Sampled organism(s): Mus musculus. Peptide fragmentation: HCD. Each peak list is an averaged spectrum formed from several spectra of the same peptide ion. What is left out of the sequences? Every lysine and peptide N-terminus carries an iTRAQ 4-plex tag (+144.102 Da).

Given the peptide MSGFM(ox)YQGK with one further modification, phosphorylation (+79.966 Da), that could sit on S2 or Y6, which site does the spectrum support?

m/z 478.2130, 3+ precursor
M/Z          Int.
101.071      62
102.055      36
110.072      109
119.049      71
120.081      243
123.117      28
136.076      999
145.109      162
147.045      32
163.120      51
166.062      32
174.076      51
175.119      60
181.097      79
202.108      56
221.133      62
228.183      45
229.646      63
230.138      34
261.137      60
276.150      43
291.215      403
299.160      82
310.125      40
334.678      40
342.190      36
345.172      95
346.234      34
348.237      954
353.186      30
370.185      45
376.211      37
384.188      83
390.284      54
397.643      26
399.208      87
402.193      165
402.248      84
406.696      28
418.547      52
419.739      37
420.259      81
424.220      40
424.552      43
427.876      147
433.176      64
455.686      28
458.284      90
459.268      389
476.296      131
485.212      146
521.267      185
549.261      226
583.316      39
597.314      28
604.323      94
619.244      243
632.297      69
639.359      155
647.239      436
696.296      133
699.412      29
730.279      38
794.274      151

It is S2, and not Y6, that fits y_4 at 639.359, b_4 at 647.239 and b_5 at 794.274. So it is S2: MS(ph)GFM(ox)YQGK.

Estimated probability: 0.99
Fragment assignments: Imm-Y = 136.076 | y_2 = 348.237 | b_4 = 647.239 | y_1 = 291.215 | y_3-NH3 = 459.268 | Imm-F = 120.081 | a_4 = 619.244 | b_4-H3PO4 = 549.261 | b_3-H3PO4 = 402.193 | tag ion = 145.109 | y_4 = 639.359 | b_5 = 794.274 | b_5-H3PO4 = 696.296 | y_3 = 476.296 | b_2-H3PO4 = 345.172 | y_3-H2O = 458.284 | Imm-Q = 101.071 | b_1 = 276.150 | b_5-CH4SO = 730.279 | y_3-NH3^2 = 230.138